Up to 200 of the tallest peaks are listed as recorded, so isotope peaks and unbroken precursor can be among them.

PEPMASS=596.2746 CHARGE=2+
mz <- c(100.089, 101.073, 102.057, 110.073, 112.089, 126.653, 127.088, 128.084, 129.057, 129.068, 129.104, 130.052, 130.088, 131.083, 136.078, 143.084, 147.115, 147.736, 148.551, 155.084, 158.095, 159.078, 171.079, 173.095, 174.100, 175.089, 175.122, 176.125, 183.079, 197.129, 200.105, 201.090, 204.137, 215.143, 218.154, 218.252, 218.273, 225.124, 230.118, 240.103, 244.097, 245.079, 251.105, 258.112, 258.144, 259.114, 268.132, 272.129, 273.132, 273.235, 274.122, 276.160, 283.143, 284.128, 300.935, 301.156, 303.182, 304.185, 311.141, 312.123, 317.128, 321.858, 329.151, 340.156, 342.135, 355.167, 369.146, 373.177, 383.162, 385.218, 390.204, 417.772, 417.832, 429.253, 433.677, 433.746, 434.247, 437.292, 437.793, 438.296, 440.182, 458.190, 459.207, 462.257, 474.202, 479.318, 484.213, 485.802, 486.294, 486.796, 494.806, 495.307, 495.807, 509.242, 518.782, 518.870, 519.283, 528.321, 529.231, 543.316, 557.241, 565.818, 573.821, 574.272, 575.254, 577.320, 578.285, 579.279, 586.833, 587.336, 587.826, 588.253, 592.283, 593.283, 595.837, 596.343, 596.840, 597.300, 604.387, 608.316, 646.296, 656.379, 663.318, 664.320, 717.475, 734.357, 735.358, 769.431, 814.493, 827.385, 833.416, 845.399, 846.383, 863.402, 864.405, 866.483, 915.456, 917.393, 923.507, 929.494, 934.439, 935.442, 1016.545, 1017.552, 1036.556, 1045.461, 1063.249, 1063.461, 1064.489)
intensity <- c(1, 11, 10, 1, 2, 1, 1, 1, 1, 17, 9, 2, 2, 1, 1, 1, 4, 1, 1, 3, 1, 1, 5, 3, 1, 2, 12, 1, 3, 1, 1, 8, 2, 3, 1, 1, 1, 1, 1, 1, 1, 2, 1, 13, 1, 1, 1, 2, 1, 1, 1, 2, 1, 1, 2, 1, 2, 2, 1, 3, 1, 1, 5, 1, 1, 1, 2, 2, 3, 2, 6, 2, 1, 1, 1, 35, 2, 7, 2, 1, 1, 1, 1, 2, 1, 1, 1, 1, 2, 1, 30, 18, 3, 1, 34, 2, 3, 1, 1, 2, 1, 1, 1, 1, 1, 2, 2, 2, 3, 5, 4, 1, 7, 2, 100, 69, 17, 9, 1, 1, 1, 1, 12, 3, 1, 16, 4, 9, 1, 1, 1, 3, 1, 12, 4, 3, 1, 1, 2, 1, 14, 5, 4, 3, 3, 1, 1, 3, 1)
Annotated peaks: 147.115 [y1] | 276.160 [y2] | 390.204 [y3] | 592.283 [y4] | 663.318 [y5] | 734.357 [y6] | 863.402 [y7] | 934.439 [y8] | 129.068 [b2] | 258.112 [b3] | 329.151 [b4] | 458.190 [b5] | 529.231 [b6] | 129.104 [y1-H2O] | 130.088 [y1-NH3] | 373.177 [y3-NH3] | 574.272 [y4-H2O] | 575.254 [y4-NH3] | 646.296 [y5-NH3] | 845.399 [y7-H2O] | 459.207 [y8-NH3²⁺] | 240.103 [b3-H2O] | 311.141 [b4-H2O] | 440.182 [b5-H2O] | 101.073 [a2] | 230.118 [a3] | 301.156 [a4] | 272.129 [internal AEA] | 474.202 [internal EAAW(+15.99)] | 102.057 [Imm-E] | 259.114 [b3+i] | 273.132 [internal AEA+i] | 593.283 [y4+i] | 664.320 [y5+i] | 735.358 [y6+i] | 864.405 [y7+i] | 935.442 [y8+i]
Candidates, best first: {"GAEAEAAW(+15.99)NEK": 0.90}
Molecular formula: C50H74N14O20
Theoretical neutral mass: 1190.5204 Da
Matched intensity: 26%
Bonds covered: 9 of 10
Order not shown by the fragments: G1-A2

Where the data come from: The sample: material: bacterial cells; medium: meat simulation medium; time: exponential growth phase. The proteins were cleaved with trypsin. Spectra were acquired by HCD fragmentation; the instrument was Q Exactive HF-X.